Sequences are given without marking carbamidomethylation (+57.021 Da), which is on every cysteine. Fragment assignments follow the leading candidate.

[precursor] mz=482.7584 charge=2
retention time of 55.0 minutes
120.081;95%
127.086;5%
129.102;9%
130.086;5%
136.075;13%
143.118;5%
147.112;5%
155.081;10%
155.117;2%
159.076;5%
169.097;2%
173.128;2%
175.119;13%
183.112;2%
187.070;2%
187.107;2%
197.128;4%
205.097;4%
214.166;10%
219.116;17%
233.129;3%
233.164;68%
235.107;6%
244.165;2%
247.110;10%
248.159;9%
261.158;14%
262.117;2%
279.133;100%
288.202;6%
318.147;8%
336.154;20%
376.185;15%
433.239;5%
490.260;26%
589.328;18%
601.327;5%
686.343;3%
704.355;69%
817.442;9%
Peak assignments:
147.112	y1 +K
248.159	y2 +T
433.239	y5 +GGA
490.260	y6 +G
589.328	y7 +V
704.355	y8 +D
817.442	y9 +L
261.158	b2 +FL
376.185	b3 +D
129.102	y1-H2O
130.086	y1-NH3
686.343	y8-H2O
233.164	a2
120.081	Imm-F
Candidate peptides:
1. FLDVGGGATK	99%
Molecular formula: C43H69N11O14
Precursor mass error: -0.3 ppm
Explained intensity: 57%
Bonds covered: 7 of 9
Precursor neutral mass: 963.502 Da
Order not fixed by the main ion series: G6-A8

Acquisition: Peptides were produced with trypsin as the protease. Run on Q Exactive HF.